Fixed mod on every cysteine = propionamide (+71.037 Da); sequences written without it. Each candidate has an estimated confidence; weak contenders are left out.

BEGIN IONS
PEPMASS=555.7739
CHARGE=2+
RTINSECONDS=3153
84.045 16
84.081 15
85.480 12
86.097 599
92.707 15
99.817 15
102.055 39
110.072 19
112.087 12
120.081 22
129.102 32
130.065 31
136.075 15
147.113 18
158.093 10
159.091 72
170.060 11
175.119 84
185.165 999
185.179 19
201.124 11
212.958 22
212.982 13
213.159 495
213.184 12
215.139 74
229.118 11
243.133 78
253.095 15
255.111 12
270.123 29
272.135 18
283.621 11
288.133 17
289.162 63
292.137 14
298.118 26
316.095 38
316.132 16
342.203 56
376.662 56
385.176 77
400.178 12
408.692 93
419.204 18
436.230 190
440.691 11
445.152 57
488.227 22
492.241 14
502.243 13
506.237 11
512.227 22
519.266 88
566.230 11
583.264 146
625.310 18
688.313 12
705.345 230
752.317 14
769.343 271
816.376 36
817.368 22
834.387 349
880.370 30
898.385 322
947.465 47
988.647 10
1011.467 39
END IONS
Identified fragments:
175.119: y1 +R
289.162: y2 +N
436.230: y3 +F
583.264: y4 +M[+15.9949]
292.137: y4++
769.343: y5 +W
385.176: y5++
898.385: y6 +E
1011.467: y7 +L
506.237: y7++
213.159: b2 +VL
342.203: b3 +E
158.093: y1-NH3
272.135: y2-NH3
419.204: y3-NH3
519.266: y4-CH4SO
283.621: y4-NH3++
705.345: y5-CH4SO
752.317: y5-NH3
376.662: y5-NH3++
834.387: y6-CH4SO
880.370: y6-H2O
440.691: y6-H2O++
185.165: a2
215.139: int(LE-CO)
243.133: int(LE)
288.133: int(EW-CO)
298.118: int(EW-H2O)
316.132: int(EW)
84.045: Imm-E-H2O
86.097: Imm-L/I
102.055: Imm-E
112.087: Imm-R-NH3
120.081: Imm-F
159.091: Imm-W
Best hit: VLEWM[+15.9949]FNR (0.99)
PTMs: oxidation on M5
Monoisotopic mass: 1109.5328 Da
Precursor mass error: +0.4 ppm
Intensity explained: 86%
Bonds covered: 7 of 7
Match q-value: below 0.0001
From protein: Phosphoenolpyruvate carboxykinase, cytosolic [GTP] (PCK1, Q8HYZ4)
Position in protein: 536-543
Taxon: Bos taurus
Measured neutral mass: 1109.533 Da
Order taken from the database: none

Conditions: This one is from Bos taurus. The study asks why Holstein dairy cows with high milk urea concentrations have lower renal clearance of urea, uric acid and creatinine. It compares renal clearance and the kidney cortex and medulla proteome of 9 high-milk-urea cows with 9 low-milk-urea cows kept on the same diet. Sample conditions: strain: German Holstein; material: kidney cortex and medulla; medium: total mixed ration, 15% crude protein. For digestion, trypsin was used. MS/MS acquired on Q Exactive HF.